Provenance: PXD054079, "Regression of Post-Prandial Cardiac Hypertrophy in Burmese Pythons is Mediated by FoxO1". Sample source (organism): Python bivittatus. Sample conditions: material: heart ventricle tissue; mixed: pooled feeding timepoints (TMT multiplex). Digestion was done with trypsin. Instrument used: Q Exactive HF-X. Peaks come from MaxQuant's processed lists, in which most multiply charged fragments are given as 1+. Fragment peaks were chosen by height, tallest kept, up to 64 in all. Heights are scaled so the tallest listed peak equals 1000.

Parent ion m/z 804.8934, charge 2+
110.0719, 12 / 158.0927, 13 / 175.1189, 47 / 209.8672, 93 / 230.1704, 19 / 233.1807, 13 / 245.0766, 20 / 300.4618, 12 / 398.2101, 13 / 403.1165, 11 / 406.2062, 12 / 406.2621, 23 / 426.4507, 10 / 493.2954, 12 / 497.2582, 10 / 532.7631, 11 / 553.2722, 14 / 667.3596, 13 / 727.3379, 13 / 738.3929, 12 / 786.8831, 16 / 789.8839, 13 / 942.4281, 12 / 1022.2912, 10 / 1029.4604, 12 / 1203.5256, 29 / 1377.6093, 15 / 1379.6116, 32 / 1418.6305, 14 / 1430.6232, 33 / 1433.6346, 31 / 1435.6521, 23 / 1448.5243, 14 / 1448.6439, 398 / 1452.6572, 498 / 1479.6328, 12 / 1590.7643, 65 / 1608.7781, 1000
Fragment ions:
175.1189 y1 +R
406.2062 y4 +GSS
553.2722 y5 +F
727.3379 y7 +SS
942.4281 y10 +AGS
1029.4604 y11 +S
1203.5256 y13 +SS
406.2621 b1 +(+304.21)-T
493.2954 b2 +S
667.3596 b4 +SS
738.3929 b5 +A
158.0927 y1-NH3
1608.7781 precursor
Candidate peptides:
  (+304.21)-TSSSAGSSSFGSSR, very likely
Modifications: a TMTpro tag on the N-terminus | Calculated mass: 1607.7712 Da | Mass error: +0.7 ppm | Bonds covered: 9 of 13 | Protein match: RNA helicase (DDX3X, A0A9F2NQL7) | Location: 671-684 | Protein's organism: Python bivittatus | Observed mass: 1607.772 Da | Order not shown by the fragments: G6-S7, G11-S13